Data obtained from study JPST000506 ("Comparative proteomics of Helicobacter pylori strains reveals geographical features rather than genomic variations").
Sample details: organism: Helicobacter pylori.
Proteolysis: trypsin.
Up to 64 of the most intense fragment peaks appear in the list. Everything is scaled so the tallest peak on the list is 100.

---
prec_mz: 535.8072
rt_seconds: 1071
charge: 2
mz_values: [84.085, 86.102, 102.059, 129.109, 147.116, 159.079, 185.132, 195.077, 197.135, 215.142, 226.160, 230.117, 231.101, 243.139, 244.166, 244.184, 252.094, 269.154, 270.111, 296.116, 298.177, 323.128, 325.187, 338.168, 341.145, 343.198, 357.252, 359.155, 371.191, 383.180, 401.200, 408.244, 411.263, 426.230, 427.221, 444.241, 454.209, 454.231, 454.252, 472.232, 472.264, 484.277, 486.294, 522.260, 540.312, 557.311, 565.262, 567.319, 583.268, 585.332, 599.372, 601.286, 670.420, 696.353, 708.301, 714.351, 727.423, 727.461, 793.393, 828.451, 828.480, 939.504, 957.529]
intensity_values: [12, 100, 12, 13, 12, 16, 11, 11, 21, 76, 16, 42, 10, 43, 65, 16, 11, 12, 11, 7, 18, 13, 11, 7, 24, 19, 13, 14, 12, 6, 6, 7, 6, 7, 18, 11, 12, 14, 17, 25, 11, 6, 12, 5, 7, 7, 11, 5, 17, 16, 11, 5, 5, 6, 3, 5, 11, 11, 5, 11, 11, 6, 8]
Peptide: LETGALEIPK, 99%
Mods: none
Monoisotopic mass: 1069.6019 Da
Error: -1.9 ppm
Share of listed intensity explained: 48%
Cleavages seen: 9 of 9
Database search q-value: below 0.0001
Protein match: Flagellum site-determining protein YlxH (ylxH, O25678)
Location: 270-279
Taxon: Helicobacter pylori
Stretches of unproven order: none
Peak identities: {"147.116": "y1 +K", "244.166": "y2 +P", "357.252": "y3 +I", "486.294": "y4 +E", "599.372": "y5 +L", "670.420": "y6 +A", "727.423": "y7 +G", "828.480": "y8 +T", "957.529": "y9 +E", "243.139": "b2 +LE", "401.200": "b4 +TG", "472.232": "b5 +A", "585.332": "b6 +L", "714.351": "b7 +E", "226.160": "y2-H2O", "939.504": "y9-H2O", "383.180": "b4-H2O", "454.231": "b5-H2O", "567.319": "b6-H2O", "696.353": "b7-H2O", "215.142": "a2", "444.241": "a5", "230.117": "int(TGA)", "343.198": "int(TGAL)", "359.155": "int(ETGA)", "371.191": "int(GALE)"}